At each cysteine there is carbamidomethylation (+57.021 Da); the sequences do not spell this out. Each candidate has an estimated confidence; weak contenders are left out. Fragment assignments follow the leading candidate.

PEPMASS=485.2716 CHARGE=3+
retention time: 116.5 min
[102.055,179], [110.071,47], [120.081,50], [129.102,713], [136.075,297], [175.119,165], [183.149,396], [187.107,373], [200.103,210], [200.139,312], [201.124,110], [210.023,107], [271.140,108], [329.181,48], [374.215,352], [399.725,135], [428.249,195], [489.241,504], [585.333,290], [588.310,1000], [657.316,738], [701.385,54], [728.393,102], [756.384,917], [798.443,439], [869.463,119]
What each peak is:
175.119	y1 +R
374.215	y3 +AQ
489.241	y4 +D
588.310	y5 +V
701.385	y6 +I
798.443	y7 +P
399.725	y7²⁺
201.124	b2 +VT
428.249	b5 +GVA
329.181	internal TGVA
102.055	Imm-E
Shortlist:
1. VTGVAVEPIVDAQR, 99%
PTMs: none
Calculated monoisotopic mass: 1452.7936 Da
Precursor error: -0.5 ppm
Bond coverage: 8 of 13
Protein: Phosphoserine phosphatase (serB, Q88DB8)
Protein positions: 326-339
Species: Pseudomonas putida
Observed mass: 1452.793 Da
Stretches of unproven order: V1-T2, G3-A5, V6-E7, A12-Q13

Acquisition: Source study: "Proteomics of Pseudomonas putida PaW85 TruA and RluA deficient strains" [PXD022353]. The origin of the sample is Pseudomonas putida KT2440. Experimental condition: strain: PaW85 (KT2440 isogenic); material: whole cells; genotype: rluA deletion; medium: M9 glucose + casamino acids; time: mid-log phase. The protease used was trypsin. Which instrument? LTQ Orbitrap XL.